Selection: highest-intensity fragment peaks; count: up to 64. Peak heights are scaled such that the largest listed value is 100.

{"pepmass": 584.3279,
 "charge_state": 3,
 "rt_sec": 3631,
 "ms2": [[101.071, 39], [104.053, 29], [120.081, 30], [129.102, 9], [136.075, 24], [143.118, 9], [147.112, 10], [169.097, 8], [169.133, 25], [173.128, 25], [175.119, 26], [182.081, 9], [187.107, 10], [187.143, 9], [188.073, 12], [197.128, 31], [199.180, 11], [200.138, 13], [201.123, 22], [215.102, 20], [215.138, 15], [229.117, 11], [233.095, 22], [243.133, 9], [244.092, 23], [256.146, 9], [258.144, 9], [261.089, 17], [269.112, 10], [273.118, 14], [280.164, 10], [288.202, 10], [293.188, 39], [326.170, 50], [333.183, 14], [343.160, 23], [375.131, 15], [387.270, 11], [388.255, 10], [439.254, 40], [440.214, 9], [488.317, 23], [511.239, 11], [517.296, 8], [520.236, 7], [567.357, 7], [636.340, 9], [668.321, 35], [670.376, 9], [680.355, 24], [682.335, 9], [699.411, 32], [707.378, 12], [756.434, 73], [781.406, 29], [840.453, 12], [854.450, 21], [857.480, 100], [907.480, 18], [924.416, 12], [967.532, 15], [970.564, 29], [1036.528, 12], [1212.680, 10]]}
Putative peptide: VDQPVEIITGNPTVIR
Posterior probability: 99%
Runners-up: n/a
Modified residues: none
Theoretical neutral mass: 1749.9625 Da
Mass error: -0.4 ppm
Bond coverage: 14 of 15
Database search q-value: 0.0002
Source protein: Ras GTPase-activating-like protein IQGAP1 isoform X1 (LOC116297454, A0A6P8IA18)
Location: 1051-1066
Observed mass: 1749.962 Da
Order not shown by the fragments: V1-D2
Ions assigned:
175.119 → y1 +R
288.202 → y2 +I
387.270 → y3 +V
488.317 → y4 +T
293.188 → y5++ +P
699.411 → y6 +N
756.434 → y7 +G
857.480 → y8 +T
970.564 → y9 +I
1212.680 → y11 +EI
215.102 → b2 +VD
343.160 → b3 +Q
440.214 → b4 +P
668.321 → b6 +VE
781.406 → b7 +I
567.357 → y5-H2O
840.453 → y8-NH3
187.107 → a2
273.118 → TGN internal
326.170 → PVE internal
439.254 → PVEI internal
101.071 → immonium Q

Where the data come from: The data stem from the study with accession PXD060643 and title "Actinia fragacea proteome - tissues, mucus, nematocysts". In terms of species, the sample is from Actinia fragacea. Experimental condition: material: nematocysts; extract: SDT buffer protein extract, trypsin digest. The digest was prepared with trypsin. Acquisition instrument: Q Exactive HF.